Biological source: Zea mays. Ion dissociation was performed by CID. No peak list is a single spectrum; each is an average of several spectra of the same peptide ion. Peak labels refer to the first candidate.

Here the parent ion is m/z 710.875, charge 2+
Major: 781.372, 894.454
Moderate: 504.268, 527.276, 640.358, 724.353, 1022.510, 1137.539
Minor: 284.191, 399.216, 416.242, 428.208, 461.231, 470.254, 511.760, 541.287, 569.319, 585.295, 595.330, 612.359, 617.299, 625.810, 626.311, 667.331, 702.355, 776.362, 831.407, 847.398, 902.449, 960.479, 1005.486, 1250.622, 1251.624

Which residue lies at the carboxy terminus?
Residue: arginine (R).

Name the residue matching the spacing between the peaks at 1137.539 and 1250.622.
The spacing of 113.083 matches leucine or isoleucine (L/I), whose residue mass is 113.084.

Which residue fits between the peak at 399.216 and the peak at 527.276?
Difference 128.060, in line with glutamine (Q) (residue mass 128.059).

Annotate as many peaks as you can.
y4 504.268, y5 667.331, y6 724.353, y7 781.372, y8 894.454, y9 1022.510, y9++ 511.760, y10 1137.539, y11 1250.622, y11++ 625.810, b3 284.191, b4 399.216, b5 527.276, b6 640.358, y9-NH3 1005.486, y11-NH3++ 617.299, a6 612.359, prec-NH3++ 702.355, internal-LDQL 470.254, y11++ 13C 626.311, y11 13C 1251.624

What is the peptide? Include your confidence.
* AVLDQLGGYLESR | 0.99

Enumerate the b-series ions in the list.
b3, b4, b5 and b6.

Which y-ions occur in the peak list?
y4, y5, y6, y7, y8, y9, y10 and y11.

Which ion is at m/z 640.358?
m/z 640.358 is b6: the first 6 residues (AVLDQL), charge 1+.